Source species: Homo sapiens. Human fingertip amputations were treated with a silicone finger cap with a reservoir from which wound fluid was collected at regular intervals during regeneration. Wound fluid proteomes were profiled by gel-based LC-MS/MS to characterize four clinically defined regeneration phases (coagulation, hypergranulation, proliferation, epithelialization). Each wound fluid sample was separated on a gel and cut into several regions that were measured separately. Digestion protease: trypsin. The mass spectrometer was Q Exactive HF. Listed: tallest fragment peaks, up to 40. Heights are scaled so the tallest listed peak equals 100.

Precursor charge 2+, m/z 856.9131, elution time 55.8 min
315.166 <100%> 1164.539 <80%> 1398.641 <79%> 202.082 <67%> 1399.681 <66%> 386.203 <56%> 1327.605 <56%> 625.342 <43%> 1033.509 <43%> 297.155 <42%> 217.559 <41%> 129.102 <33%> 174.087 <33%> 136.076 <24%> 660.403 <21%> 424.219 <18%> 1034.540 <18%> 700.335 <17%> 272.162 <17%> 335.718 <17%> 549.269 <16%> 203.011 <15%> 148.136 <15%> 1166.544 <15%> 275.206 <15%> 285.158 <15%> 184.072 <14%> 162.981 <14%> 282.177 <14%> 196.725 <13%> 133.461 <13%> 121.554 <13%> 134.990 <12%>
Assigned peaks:
ion	m/z
y1-H2O	129.102
immonium Y	136.076
a2	174.087
b2-H2O	184.072
b2	202.082
int SIA	272.162
y2	275.206
b3-H2O	297.155
b3	315.166
b4	386.203
b5	549.269
y6	660.403
y9	1033.509
y10	1164.539
y11	1327.605
y12	1398.641
Ranked matches:
1. NSIAYMDEETGNLKK - very high
Modifications: none
Theoretical neutral mass: 1711.8087 Da
Precursor mass error: +1.7 ppm
Explained intensity: 66%
Cleavages seen: 7 of 14
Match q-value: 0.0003
Protein's organism: Homo sapiens